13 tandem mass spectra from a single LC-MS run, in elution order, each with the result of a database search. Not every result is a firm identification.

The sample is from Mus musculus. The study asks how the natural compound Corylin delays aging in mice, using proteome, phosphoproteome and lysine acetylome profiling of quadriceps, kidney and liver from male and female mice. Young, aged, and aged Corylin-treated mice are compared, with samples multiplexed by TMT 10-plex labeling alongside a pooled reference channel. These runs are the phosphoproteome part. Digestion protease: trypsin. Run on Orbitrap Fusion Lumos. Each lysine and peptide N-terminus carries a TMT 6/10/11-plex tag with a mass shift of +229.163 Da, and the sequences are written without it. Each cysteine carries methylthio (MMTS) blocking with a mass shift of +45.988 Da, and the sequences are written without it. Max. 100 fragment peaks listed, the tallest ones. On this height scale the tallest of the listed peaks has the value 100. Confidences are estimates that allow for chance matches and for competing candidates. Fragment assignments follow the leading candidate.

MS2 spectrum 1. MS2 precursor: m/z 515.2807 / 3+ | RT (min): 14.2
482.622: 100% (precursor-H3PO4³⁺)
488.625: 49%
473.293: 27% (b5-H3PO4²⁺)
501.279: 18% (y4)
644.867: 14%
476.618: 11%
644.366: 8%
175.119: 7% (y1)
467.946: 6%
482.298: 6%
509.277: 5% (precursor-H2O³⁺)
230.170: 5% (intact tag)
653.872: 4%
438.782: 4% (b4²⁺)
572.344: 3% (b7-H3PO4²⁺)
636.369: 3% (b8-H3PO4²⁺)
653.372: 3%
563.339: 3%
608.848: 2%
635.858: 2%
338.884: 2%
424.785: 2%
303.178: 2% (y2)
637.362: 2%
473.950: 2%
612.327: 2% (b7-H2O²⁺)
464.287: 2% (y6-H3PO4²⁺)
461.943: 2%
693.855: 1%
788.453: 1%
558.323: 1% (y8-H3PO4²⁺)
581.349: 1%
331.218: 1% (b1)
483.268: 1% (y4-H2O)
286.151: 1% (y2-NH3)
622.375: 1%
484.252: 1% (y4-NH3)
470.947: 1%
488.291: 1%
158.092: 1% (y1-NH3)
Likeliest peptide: TSTKS[Phospho]PTQR
ID confidence: very likely
Other possibilities: -
Observed mass: 1542.820 Da

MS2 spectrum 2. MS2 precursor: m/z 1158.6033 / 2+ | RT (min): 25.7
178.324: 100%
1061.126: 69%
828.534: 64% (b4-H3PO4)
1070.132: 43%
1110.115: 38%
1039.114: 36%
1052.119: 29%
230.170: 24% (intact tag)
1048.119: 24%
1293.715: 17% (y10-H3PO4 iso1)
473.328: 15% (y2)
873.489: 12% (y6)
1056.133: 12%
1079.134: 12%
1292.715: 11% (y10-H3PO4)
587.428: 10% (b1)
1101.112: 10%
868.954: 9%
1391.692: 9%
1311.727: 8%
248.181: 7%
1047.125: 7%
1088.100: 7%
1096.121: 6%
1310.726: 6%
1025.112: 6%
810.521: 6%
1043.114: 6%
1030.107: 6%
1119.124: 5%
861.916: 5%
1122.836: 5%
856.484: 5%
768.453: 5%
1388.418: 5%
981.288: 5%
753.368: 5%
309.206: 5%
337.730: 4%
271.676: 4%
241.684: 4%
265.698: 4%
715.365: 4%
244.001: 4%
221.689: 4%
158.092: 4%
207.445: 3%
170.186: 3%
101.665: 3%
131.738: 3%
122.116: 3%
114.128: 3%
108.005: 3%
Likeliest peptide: KGTT[Phospho]PPRS[Phospho]PESSPK
ID confidence: likely
Other possibilities: KGT[Phospho]TPPRS[Phospho]PESSPK (long shot)
Observed mass: 2315.192 Da

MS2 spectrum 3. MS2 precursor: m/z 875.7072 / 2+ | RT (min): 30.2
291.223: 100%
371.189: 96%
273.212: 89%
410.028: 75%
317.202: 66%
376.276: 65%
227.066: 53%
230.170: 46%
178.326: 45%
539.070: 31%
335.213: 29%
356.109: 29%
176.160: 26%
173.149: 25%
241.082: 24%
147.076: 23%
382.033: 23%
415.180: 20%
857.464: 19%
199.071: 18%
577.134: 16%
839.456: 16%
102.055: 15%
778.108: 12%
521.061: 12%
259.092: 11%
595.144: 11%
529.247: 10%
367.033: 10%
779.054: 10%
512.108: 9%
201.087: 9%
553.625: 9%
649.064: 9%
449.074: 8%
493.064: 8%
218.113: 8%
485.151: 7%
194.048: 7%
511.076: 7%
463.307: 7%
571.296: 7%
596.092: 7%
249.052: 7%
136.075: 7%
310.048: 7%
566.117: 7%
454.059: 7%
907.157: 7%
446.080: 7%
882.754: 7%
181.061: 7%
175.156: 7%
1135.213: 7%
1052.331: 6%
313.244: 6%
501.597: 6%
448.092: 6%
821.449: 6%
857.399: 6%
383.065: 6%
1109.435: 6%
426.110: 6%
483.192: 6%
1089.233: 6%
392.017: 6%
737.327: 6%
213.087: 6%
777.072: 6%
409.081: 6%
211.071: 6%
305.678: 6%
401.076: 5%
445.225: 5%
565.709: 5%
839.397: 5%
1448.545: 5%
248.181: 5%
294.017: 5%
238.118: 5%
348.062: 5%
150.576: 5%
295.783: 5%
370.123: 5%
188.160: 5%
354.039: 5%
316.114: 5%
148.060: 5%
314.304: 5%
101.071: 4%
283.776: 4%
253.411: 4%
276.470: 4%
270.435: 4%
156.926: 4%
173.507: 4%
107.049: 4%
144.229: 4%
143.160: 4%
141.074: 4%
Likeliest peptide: unknown
Observed mass: 1749.400 Da

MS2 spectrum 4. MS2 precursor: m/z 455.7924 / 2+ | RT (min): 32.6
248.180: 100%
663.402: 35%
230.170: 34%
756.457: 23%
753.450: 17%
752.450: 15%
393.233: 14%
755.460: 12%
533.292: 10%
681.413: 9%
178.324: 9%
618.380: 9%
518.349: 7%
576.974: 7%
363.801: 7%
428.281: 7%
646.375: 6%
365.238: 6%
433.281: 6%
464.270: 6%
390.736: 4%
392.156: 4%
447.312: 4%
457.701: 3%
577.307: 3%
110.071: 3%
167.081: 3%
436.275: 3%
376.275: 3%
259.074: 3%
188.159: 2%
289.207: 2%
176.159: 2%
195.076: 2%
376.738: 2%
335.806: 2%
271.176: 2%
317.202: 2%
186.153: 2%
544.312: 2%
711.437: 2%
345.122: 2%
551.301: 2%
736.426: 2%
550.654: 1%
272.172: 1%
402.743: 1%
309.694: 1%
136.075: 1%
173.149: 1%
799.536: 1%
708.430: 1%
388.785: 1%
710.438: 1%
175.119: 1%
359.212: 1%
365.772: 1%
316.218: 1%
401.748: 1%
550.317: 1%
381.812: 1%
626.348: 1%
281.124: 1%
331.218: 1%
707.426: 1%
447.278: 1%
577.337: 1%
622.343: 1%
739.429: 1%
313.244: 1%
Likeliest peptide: not identified
Observed mass: 909.570 Da

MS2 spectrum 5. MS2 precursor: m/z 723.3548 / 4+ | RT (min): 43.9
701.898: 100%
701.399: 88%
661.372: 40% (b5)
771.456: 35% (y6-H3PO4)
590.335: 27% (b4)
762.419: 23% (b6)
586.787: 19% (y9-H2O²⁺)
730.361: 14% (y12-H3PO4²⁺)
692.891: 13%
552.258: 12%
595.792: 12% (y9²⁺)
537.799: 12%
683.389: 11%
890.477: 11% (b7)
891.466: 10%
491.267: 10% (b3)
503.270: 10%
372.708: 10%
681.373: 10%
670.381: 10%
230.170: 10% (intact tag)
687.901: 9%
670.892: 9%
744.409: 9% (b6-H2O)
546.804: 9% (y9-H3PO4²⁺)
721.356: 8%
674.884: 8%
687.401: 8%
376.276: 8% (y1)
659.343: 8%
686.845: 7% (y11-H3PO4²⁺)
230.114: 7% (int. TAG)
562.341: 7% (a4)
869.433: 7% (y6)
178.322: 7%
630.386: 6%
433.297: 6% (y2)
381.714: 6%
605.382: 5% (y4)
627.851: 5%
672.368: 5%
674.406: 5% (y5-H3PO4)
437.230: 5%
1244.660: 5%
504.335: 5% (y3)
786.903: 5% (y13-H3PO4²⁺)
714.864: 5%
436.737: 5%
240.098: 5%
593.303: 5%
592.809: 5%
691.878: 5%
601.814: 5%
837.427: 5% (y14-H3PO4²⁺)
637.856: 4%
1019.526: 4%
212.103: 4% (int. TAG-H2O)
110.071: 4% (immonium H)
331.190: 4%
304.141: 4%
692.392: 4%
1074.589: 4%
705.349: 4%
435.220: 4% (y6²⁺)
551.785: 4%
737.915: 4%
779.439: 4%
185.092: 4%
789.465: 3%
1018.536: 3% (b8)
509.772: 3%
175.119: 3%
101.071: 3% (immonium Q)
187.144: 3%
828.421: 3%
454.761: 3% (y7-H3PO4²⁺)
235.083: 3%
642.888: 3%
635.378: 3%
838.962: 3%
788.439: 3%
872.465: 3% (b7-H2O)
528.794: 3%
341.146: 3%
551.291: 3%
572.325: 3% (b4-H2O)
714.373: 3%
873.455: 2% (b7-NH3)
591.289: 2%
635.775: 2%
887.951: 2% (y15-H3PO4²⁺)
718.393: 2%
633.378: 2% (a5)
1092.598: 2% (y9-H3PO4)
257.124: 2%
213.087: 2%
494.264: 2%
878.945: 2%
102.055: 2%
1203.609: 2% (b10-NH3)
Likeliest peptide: SSSVATQQTTLSS[Phospho]IPSHPS[Phospho]TAGK
ID confidence: likely
Other possibilities: SSSVATQQTTLSSIPS[Phospho]HPS[Phospho]TAGK (long shot); SSSVATQQTTLS[Phospho]SIPSHPS[Phospho]TAGK (long shot)
Observed mass: 2889.390 Da

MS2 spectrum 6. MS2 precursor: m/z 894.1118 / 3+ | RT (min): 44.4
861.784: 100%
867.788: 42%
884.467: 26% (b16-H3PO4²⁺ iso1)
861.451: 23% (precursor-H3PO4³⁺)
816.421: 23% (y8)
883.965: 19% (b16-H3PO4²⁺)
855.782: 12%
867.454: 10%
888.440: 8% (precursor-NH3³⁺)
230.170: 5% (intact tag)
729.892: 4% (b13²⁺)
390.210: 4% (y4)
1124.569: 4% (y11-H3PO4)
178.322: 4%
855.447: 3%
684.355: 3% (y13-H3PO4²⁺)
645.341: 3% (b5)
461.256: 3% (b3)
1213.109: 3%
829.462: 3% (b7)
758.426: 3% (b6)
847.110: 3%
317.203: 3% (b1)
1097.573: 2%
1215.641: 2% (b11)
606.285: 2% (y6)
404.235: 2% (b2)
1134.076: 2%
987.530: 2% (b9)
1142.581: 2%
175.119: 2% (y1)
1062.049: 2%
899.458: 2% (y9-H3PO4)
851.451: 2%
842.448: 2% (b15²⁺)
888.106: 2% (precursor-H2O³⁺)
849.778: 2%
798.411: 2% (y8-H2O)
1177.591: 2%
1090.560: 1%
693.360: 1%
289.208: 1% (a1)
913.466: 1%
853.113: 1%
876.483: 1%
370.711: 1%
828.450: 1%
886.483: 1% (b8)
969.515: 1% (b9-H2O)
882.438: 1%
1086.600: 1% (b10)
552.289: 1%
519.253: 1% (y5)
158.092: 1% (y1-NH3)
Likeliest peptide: SSGPSLAGTVESRPQT[Phospho]PLSEASGR
ID confidence: near certain
Other possibilities: -
Observed mass: 2679.314 Da

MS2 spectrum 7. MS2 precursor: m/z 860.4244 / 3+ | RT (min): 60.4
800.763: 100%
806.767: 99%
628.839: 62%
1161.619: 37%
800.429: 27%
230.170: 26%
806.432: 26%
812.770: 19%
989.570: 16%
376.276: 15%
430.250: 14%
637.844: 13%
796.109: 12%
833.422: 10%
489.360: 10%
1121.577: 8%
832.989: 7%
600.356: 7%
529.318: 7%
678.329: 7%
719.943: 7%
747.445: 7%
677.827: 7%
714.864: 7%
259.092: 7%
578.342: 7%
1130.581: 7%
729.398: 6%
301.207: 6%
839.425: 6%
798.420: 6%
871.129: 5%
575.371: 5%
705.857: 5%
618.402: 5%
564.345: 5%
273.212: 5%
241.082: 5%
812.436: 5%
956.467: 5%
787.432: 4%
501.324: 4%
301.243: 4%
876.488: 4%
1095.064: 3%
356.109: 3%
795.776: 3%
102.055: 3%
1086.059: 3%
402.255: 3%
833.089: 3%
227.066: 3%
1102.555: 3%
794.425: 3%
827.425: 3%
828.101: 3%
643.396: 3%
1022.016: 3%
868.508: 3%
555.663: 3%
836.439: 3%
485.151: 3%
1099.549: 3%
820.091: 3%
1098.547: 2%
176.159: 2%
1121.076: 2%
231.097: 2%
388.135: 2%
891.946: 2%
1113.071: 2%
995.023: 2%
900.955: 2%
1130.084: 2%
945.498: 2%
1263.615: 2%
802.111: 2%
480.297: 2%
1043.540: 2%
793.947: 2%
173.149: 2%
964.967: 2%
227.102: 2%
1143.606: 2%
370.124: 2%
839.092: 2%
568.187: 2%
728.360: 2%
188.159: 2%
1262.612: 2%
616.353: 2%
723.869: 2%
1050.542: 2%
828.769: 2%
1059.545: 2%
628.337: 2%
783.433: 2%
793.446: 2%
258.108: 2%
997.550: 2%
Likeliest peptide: no reliable match
Observed mass: 2578.251 Da

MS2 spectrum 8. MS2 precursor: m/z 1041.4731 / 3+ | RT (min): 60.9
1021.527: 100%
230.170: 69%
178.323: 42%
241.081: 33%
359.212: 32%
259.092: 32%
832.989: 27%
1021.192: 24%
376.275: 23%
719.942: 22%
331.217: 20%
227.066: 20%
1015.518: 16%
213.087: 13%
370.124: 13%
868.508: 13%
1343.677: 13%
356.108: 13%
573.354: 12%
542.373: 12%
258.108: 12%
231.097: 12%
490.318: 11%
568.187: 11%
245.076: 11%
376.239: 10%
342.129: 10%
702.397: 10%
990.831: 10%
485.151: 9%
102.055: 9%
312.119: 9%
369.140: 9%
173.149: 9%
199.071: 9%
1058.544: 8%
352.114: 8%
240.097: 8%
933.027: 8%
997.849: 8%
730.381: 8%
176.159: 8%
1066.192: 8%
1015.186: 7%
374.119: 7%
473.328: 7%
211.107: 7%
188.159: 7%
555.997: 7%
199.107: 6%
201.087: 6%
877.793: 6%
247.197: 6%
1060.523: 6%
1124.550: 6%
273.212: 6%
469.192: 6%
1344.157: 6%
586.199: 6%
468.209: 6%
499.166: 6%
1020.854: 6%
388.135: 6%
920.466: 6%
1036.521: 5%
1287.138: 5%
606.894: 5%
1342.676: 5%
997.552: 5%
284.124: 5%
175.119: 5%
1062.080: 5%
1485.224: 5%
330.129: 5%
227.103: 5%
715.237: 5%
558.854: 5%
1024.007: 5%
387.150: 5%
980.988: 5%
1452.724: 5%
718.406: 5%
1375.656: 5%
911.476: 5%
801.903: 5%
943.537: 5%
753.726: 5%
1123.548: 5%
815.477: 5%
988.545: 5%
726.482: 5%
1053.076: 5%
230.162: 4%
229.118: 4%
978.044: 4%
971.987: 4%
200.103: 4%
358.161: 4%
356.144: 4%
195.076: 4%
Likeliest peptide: no confident match
Observed mass: 3121.397 Da

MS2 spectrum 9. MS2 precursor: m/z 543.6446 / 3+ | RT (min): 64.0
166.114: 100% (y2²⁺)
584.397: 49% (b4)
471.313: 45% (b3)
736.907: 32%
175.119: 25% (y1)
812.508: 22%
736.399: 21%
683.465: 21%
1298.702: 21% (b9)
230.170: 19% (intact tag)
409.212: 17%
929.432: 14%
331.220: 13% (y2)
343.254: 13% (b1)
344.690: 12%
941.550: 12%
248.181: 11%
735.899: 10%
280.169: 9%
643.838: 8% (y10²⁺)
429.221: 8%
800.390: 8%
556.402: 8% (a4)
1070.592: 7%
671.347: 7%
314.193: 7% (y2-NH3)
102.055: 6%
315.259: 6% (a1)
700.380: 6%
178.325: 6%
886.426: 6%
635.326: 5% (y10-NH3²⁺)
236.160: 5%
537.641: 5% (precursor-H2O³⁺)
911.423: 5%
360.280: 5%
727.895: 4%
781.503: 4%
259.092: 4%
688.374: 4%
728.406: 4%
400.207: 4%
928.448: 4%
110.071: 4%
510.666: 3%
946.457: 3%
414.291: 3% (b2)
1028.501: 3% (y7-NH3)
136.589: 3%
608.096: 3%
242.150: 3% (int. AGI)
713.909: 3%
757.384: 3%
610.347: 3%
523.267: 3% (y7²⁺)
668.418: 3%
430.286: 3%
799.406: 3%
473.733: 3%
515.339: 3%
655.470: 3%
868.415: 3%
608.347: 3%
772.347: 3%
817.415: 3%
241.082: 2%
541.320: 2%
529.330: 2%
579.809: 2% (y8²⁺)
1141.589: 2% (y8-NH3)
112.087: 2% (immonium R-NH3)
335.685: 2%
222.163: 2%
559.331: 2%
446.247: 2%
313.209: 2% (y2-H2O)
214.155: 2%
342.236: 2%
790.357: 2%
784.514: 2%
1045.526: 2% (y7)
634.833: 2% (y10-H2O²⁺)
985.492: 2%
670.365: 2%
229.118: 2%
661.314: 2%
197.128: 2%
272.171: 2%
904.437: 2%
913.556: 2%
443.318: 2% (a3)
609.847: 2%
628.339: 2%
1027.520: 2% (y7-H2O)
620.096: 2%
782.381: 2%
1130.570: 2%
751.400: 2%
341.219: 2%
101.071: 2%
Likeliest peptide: LAGITY[Phospho]LRTRR
ID confidence: long shot
Other possibilities: -
Observed mass: 1627.912 Da

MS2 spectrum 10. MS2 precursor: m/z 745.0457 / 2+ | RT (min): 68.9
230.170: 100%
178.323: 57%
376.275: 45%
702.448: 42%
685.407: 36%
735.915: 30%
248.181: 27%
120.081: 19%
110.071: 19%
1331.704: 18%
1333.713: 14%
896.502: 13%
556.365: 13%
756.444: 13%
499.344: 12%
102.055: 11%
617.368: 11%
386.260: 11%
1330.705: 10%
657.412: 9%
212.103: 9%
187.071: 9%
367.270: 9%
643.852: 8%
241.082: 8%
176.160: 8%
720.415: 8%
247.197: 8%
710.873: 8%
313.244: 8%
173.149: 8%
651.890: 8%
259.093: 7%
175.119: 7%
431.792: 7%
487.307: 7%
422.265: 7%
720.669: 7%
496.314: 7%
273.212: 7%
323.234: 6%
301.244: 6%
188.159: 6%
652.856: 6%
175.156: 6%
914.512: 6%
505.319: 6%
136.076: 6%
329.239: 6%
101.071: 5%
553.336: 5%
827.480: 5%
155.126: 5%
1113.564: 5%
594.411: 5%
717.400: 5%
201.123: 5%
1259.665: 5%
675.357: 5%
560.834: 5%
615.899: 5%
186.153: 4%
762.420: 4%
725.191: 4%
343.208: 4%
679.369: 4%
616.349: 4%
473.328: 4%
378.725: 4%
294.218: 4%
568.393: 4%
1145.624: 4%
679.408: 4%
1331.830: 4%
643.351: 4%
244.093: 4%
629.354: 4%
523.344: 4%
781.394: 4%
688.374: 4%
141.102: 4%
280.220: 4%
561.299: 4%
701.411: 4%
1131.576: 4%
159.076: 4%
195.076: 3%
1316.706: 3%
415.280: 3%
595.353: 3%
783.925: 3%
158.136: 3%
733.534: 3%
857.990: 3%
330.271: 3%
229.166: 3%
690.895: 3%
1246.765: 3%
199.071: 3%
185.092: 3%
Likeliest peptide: unassigned
Observed mass: 1488.077 Da

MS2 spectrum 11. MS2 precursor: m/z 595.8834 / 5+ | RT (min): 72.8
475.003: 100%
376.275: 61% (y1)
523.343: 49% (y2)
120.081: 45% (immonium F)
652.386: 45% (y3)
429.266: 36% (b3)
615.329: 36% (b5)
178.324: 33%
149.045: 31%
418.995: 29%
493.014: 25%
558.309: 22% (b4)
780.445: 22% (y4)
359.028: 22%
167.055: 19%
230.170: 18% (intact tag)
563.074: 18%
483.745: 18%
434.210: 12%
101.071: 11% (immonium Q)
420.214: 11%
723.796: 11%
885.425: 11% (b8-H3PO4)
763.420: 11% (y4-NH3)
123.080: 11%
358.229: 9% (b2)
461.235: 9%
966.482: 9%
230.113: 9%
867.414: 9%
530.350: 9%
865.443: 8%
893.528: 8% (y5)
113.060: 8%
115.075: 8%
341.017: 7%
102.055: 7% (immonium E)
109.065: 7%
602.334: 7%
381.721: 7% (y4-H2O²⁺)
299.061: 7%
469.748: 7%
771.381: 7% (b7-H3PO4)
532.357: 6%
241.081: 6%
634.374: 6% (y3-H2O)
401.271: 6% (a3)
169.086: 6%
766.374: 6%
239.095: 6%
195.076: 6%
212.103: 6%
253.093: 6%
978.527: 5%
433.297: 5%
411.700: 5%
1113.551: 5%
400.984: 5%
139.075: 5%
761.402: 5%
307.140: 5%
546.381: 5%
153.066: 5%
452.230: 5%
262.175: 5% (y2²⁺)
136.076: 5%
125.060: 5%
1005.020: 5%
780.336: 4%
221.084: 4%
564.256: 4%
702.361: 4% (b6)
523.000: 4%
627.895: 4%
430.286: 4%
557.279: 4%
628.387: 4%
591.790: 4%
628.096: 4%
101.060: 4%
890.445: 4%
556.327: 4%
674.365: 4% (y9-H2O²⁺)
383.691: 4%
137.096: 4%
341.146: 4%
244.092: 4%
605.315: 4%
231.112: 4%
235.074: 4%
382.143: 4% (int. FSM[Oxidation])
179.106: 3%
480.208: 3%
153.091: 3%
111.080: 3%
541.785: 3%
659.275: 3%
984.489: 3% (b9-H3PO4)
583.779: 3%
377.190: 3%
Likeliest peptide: AGAEGSS[Phospho]NVFSM[Oxidation]FDQTQIQEFK
ID confidence: very likely
Other possibilities: AGAEGSSNVFS[Phospho]M[Oxidation]FDQTQIQEFK (long shot)
Observed mass: 2974.381 Da

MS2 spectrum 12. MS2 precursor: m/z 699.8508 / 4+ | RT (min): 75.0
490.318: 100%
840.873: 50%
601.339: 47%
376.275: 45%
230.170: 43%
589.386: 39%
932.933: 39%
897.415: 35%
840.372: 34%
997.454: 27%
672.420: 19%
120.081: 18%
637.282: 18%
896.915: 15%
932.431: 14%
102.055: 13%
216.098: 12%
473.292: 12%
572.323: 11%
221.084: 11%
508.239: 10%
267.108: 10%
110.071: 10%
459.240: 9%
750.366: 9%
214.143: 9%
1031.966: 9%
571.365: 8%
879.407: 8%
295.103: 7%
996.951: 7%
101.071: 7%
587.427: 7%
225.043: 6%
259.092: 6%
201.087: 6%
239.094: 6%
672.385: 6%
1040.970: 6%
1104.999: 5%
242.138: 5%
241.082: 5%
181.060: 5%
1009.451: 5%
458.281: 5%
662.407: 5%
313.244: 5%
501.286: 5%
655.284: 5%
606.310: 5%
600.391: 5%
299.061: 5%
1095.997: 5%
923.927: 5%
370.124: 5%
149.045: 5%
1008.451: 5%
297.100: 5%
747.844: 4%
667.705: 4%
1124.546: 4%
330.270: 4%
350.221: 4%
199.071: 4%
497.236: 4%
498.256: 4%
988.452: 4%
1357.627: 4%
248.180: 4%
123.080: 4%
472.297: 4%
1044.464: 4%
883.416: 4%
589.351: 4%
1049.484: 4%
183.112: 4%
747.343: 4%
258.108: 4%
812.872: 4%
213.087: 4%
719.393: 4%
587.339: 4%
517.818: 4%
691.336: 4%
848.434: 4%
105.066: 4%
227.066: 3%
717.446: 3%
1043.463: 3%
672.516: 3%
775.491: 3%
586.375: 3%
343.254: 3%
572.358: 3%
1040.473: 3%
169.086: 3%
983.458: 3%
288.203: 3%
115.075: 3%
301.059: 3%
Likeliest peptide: unassigned
Observed mass: 2795.374 Da

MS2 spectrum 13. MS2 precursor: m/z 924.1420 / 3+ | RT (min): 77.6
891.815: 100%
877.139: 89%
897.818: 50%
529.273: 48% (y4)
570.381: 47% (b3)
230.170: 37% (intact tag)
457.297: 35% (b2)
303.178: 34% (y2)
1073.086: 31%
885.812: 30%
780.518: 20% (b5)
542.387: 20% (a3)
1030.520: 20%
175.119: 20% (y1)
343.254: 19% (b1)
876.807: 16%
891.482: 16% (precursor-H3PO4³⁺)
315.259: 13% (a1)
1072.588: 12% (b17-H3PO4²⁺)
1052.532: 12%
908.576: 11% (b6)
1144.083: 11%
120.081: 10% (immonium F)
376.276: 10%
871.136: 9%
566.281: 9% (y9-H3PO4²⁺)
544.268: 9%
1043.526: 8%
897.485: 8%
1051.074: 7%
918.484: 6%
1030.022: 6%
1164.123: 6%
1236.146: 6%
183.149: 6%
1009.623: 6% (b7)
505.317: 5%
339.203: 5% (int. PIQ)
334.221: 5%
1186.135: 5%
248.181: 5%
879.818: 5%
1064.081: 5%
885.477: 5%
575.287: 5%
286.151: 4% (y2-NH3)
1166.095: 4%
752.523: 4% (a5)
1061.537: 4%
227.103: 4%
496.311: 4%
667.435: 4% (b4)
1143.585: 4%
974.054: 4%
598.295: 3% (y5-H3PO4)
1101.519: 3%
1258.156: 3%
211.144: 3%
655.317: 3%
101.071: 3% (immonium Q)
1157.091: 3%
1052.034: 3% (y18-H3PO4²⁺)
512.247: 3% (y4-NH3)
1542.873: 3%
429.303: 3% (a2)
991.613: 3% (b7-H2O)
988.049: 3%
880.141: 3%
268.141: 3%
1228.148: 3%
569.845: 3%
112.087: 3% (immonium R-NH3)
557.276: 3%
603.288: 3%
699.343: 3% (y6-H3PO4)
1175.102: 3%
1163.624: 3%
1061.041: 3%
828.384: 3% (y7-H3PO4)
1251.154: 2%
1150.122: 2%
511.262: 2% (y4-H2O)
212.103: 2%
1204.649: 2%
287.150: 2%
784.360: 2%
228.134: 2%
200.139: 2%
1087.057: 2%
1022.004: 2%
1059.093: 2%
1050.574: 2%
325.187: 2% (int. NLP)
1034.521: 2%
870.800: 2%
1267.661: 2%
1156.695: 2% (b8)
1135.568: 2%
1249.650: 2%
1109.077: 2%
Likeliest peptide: INLPIQTFSALNFRETS[Phospho]PEQR
ID confidence: near certain
Other possibilities: -
Observed mass: 2769.404 Da